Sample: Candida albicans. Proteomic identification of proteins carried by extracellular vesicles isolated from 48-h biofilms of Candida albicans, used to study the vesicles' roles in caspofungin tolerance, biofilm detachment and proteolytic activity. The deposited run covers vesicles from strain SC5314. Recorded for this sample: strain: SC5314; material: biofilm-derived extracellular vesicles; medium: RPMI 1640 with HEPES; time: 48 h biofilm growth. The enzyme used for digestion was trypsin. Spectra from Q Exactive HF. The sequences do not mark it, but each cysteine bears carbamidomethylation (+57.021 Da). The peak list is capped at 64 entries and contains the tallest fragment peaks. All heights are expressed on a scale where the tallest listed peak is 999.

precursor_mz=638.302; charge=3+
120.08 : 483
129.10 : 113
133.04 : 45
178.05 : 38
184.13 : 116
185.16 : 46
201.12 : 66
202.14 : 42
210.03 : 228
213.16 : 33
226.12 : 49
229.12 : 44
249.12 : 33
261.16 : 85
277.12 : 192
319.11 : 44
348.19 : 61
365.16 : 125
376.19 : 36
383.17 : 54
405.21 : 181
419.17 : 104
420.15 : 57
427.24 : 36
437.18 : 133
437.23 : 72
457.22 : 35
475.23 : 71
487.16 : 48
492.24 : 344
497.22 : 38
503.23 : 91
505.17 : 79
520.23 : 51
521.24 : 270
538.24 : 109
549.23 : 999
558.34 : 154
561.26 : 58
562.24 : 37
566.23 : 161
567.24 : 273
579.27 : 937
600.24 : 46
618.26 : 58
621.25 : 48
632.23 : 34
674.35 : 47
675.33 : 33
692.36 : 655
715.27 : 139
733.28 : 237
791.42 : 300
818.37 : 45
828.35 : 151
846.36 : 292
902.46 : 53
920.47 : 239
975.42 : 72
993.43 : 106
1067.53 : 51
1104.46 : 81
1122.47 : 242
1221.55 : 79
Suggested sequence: TGCGELDLFEVLSSGSNK, probability 0.99
PTMs: only the fixed ones
Share of listed intensity explained: 63%
Bonds covered: 13 of 17
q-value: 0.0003
Precursor neutral mass: 1911.884 Da
Order taken from the database: T1-C3, G4-E5, N17-K18
Matched peaks: immonium F at 120.08; y1-H2O at 129.10; immonium C(cam) at 133.04; VL-CO internal at 185.16; LS internal at 201.12; VL internal at 213.16; LD internal at 229.12; FE-CO internal at 249.12; y2 at 261.16; FE internal at 277.12; b3 at 319.11; y3 at 348.19; DLF internal at 376.19; y4 at 405.21; b5-H2O at 487.16; y5 at 492.24; b5 at 505.17; y6-H2O at 561.26; y6-NH3 at 562.24; y6 at 579.27; b6-H2O at 600.24; b6 at 618.26; y7-H2O at 674.35; y7-NH3 at 675.33; y7 at 692.36; b7-H2O at 715.27; b7 at 733.28; y8 at 791.42; a8 at 818.37; b8-H2O at 828.35; b8 at 846.36; y9-H2O at 902.46; y9 at 920.47; b9-H2O at 975.42; b9 at 993.43; y10 at 1067.53; b10-H2O at 1104.46; b10 at 1122.47; b11 at 1221.55